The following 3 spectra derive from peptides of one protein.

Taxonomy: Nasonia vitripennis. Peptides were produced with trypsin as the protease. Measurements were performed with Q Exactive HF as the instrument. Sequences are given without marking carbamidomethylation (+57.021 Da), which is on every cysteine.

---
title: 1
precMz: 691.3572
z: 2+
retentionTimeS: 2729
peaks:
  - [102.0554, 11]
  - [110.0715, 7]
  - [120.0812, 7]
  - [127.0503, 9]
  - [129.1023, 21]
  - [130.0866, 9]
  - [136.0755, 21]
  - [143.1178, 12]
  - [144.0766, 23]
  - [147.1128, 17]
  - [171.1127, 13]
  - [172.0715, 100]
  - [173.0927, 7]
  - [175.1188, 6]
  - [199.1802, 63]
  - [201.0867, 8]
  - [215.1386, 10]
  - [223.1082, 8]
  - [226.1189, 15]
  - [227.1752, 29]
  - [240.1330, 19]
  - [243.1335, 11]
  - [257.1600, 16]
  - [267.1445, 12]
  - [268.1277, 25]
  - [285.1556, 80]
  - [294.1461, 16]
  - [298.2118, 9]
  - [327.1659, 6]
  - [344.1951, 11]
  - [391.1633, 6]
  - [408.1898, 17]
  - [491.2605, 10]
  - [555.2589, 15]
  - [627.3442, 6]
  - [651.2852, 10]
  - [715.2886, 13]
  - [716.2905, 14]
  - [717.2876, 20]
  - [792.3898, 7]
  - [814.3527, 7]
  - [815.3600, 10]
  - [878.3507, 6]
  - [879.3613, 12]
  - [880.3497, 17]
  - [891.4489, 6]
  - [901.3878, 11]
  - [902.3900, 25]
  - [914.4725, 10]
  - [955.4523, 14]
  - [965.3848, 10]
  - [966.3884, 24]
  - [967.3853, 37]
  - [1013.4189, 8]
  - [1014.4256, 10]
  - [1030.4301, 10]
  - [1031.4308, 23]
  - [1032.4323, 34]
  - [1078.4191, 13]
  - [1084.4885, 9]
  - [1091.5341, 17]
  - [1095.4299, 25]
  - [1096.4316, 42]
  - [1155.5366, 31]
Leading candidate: IIAEYEQM(+15.99)LQK
Confidence: 0.99
Peak annotations:
y1 +K: 147.1128
y6: 792.3898
y7 +Y: 955.4523
y8 +E: 1084.4885
y9 +A: 1155.5366
b2 +II: 227.1752
b3 +A: 298.2118
y1-H2O: 129.1023
y1-NH3: 130.0866
y2-H2O: 257.1600
y7-CH4SO: 891.4489
y9-CH4SO: 1091.5341
a2: 199.1802
imm. E: 102.0554
imm. Y: 136.0755
Likely also present: NGLESYCFNM(+15.99)K/2 at m/z 689.79, with b2 172.0715, b3 285.1556, y2 294.1461, y3 408.1898, y4 555.2589, y5 715.2886, y6 878.3507, y7 965.3848

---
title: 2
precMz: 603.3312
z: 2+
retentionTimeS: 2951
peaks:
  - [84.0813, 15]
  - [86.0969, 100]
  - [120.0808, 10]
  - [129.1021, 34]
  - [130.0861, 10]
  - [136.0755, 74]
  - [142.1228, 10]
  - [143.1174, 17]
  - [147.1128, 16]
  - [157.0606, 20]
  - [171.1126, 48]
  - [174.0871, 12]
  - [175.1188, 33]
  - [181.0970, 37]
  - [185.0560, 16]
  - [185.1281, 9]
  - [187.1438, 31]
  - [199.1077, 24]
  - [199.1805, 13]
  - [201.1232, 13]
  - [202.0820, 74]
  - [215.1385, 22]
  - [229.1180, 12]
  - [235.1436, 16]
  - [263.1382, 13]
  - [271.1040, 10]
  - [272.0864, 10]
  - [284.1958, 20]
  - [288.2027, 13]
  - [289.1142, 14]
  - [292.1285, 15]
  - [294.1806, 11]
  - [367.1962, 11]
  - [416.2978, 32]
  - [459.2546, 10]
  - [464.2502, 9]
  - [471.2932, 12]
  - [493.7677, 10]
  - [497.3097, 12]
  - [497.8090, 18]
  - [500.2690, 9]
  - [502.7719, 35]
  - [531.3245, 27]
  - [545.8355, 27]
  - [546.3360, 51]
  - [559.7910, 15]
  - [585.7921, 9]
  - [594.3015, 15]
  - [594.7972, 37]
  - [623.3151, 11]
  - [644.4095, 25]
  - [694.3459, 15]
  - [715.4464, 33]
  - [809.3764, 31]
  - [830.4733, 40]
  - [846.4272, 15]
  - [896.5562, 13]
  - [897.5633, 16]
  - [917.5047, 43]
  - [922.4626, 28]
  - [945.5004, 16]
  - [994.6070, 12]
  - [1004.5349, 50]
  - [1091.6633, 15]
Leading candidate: VAILDAGAQYGK
Confidence: 0.99
Peak annotations:
y1 +K: 147.1128
y3 +YG: 367.1962
y6 +GAQ: 623.3151
y7 +A: 694.3459
y8 +D: 809.3764
y9 +L: 922.4626
b2 +VA: 171.1126
b3 +I: 284.1958
y1-H2O: 129.1021
y1-NH3: 130.0861
a2: 143.1174
imm. K-NH3: 84.0813
imm. L/I: 86.0969
imm. Y: 136.0755

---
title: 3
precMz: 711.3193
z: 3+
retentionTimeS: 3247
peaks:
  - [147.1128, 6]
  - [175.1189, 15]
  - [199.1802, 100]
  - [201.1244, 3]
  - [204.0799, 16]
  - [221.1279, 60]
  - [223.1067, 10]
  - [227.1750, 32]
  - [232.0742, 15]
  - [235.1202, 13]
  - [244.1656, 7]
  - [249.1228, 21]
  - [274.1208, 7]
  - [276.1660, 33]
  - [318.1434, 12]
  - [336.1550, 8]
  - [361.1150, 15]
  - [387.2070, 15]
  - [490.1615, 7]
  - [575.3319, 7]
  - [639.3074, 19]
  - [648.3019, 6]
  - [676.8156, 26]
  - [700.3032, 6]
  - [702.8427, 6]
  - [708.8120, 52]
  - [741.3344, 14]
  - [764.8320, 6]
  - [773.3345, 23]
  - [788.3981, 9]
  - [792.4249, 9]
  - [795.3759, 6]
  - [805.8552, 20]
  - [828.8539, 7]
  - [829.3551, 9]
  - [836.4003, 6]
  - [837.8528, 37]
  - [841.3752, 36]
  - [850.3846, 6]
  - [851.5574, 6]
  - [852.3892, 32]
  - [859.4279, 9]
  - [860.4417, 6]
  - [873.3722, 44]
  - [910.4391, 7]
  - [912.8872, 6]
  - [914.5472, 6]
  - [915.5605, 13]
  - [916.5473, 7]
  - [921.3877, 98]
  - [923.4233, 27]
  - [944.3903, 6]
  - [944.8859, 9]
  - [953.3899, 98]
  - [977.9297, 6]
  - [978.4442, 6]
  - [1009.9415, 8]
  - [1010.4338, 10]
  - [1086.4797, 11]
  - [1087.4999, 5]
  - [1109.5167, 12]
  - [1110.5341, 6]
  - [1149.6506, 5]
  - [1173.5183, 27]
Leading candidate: IICAEEPFM(+15.99)DRDFSETR
Confidence: 0.99
Peak annotations:
y1 +R: 175.1189
y2 +T: 276.1660
y5 +FSE: 639.3074
y7 +RD: 910.4391
y11 2+: 708.8120
y12 2+ +E: 773.3345
y13 2+ +E: 837.8528
y14 2+ +A: 873.3722
y15 2+ +C: 953.3899
y16 2+ +I: 1009.9415
b2 +II: 227.1750
b3 +C: 387.2070
y11-CH4SO 2+: 676.8156
y11-NH3 2+: 700.3032
y12-CH4SO 2+: 741.3344
y13-CH4SO 2+: 805.8552
y13-H2O 2+: 828.8539
y14-CH4SO 2+: 841.3752
y15-CH4SO 2+: 921.3877
y15-H2O 2+: 944.3903
y15-NH3 2+: 944.8859
y16-CH4SO 2+: 977.9297
b7-H2O: 795.3759
a2: 199.1802
int(CA-CO): 204.0799
int(CA): 232.0742
int(IC): 274.1208
int(CAE): 361.1150
int(CAEE): 490.1615
y13-H2O 2+ 13C: 829.3551
Likely also present: TFSYAGFEM(+15.99)QPK/2 at m/z 711.32, with y1 147.1128, y2 244.1656, b2 249.1228, b3 336.1550, y5 648.3019, y7 852.3892, y8 923.4233, y10 1173.5183

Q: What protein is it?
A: GMP synthase (glutamine-hydrolyzing) (A0A7M7QSJ6).

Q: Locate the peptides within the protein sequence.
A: VAILDAGAQYGK (32-43), IICAEEPFMDRDFSETR (484-500), IIAEYEQMLQK (505-515).

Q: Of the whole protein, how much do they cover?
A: 40 of its 734 residues (5%).